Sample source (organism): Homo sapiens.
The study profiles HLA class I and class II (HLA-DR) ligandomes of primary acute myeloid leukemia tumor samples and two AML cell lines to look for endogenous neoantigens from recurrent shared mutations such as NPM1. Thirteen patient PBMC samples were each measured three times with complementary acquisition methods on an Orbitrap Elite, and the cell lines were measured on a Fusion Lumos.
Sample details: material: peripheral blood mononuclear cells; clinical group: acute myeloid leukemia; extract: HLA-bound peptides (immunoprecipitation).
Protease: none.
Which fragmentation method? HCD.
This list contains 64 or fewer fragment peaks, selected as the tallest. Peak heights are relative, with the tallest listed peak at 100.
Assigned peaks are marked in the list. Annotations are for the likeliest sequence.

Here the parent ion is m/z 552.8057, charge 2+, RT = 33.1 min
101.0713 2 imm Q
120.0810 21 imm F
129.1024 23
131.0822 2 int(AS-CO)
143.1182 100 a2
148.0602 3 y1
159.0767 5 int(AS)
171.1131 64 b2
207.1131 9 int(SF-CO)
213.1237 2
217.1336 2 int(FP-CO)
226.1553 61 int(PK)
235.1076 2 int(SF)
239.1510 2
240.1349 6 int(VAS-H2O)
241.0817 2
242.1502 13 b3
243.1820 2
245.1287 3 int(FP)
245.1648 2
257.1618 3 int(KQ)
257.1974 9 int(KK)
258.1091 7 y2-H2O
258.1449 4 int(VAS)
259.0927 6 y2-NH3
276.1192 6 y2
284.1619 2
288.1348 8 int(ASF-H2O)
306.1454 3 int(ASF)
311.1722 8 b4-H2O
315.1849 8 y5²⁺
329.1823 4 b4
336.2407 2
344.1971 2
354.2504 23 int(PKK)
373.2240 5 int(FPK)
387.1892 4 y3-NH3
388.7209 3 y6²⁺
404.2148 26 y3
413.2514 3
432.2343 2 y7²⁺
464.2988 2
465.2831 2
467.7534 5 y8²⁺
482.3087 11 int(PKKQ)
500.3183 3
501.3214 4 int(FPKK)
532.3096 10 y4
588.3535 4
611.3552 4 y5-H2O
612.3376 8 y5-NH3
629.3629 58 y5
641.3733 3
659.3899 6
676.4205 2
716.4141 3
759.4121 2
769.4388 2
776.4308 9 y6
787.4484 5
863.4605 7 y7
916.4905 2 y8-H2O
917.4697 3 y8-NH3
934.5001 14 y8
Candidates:
1. AVASFPKKQE [confident, 99%]
Chemical formula: C50H81N13O15
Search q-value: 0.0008
Protein match: Cytochrome c oxidase subunit 7A2, mitochondrial (COX7A2, P14406)
Protein positions: 74-83
Taxon: Homo sapiens
Neutral mass: 1103.597 Da
Order not shown by the fragments: A1-V2